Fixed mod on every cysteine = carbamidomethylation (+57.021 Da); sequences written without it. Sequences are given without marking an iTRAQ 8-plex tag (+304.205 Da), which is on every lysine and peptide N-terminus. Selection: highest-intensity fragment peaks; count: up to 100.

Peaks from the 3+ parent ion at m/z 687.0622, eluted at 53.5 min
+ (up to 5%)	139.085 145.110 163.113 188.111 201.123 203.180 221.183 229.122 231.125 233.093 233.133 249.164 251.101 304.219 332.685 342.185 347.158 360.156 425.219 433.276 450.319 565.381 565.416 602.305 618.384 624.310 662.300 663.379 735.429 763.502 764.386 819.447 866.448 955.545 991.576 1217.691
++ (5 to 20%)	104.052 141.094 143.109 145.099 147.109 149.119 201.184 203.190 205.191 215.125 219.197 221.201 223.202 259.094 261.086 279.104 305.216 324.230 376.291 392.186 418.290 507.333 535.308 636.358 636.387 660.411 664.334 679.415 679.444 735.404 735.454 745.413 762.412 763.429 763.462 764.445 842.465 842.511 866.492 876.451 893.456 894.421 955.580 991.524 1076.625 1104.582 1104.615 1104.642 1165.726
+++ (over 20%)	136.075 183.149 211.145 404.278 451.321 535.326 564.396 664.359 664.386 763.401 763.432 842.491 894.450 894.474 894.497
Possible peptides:
1. VMEVMPLLYDLK, high, 99%
Mods: only the fixed ones
Calculated mass: 2058.1719 Da
Explained intensity: 51%
Cleavages seen: 10 of 11
Protein: Rhodanese domain-containing protein (PDPR, A0ABI7W0Z3)
Residues: 434-445
Fragment matches: [(664.36, "b3"), (763.43, "b4"), (894.47, "b5"), (451.32, "y1"), (404.28, "b1"), (564.40, "y2"), (211.15, "int. PL"), (842.49, "y4"), (183.15, "int. PL-CO"), (535.33, "b2"), (136.08, "imm Y"), (636.36, "a3"), (1104.62, "b7"), (955.58, "y5"), (324.23, "int. PLL"), (376.29, "a1"), (1165.73, "y7"), (104.05, "imm M"), (745.41, "b4-H2O"), (876.45, "b5-H2O"), (507.33, "a2"), (991.52, "b6"), (1217.69, "b8"), (342.19, "int. MPL"), (819.45, "y11-H2O²⁺"), (360.16, "int. MEV")]

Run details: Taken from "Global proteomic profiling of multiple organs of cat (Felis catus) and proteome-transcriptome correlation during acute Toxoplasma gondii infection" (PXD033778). The sample derives from Felis catus. Sample details: time: 7 days post-infection. Cleaved with trypsin. Data acquired on TripleTOF 5600.